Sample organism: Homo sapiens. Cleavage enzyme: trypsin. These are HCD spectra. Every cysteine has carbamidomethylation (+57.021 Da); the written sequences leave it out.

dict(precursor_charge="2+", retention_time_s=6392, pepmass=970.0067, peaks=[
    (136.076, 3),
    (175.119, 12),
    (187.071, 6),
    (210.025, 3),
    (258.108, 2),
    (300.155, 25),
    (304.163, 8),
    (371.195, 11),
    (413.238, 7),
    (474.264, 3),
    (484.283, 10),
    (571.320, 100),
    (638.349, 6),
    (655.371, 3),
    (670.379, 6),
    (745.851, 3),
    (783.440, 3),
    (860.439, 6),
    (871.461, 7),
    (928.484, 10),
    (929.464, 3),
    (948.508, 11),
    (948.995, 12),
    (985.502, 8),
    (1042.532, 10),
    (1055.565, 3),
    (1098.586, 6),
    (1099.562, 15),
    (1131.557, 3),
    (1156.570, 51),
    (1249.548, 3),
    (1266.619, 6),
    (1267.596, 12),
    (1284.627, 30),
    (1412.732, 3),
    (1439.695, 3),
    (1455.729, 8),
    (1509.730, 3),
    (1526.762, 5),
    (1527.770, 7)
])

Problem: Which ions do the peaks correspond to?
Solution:
175.119	y1
304.163	y2
474.264	y4
571.320	y5
670.379	y6
871.461	y9
928.484	y10
985.502	y11
1042.532	y12
1099.562	y13
1156.570	y14
1284.627	y15
1455.729	y16
1526.762	y17
187.071	b2
300.155	b3
413.238	b4
484.283	b5
655.371	b6
783.440	b7
1266.619	y15-H2O
1267.596	y15-NH3
1509.730	y17-NH3
638.349	b6-NH3
1527.770	y17 M+1

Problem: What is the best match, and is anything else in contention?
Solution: GEIIAK[Carbamyl]QGGGGGGGSVPGIER (0.99)

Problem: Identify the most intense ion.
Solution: Ion: y5. m/z: 571.320. Corresponds to the last 5 residues (PGIER), charge 1+.

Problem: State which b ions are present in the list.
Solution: b2, b3, b4, b5, b6 and b7.

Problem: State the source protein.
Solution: Heterogeneous nuclear ribonucleoprotein M (HNRNPM, P52272), residues 383 to 403.

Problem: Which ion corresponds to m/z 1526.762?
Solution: m/z 1526.762 is labelled y17, which refers to the last 17 residues (AKQGGGGGGGSVPGIER), charge 1+.